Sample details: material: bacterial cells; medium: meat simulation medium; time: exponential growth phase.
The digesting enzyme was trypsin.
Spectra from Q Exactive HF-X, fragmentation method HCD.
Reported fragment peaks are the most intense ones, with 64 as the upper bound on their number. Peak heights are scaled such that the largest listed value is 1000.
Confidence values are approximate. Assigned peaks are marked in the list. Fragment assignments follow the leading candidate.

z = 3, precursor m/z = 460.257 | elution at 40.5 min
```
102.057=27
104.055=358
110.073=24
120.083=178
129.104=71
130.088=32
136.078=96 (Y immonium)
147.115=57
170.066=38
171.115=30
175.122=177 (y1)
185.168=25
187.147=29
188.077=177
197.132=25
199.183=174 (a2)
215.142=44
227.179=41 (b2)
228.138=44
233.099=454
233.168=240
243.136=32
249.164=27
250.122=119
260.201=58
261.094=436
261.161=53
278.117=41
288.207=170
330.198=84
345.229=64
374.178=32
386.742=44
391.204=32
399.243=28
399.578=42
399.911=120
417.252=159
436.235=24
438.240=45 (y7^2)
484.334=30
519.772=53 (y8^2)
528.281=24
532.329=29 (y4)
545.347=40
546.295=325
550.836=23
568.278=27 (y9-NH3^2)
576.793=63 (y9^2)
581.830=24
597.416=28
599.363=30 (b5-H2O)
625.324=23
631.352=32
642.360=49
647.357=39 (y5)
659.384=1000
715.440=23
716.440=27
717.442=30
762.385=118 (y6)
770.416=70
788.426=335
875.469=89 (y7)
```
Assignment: LLNYLDDTQKR, 0.99
Modifications: none
Formula: C60H99N17O20
Calculated monoisotopic mass: 1377.7252 Da
Intensity explained: 15%
Protein match: DNA mismatch repair protein MutS (mutS, A0A1D2LYB1)
Position in protein: 226-236
Order not shown by the fragments: T8-K10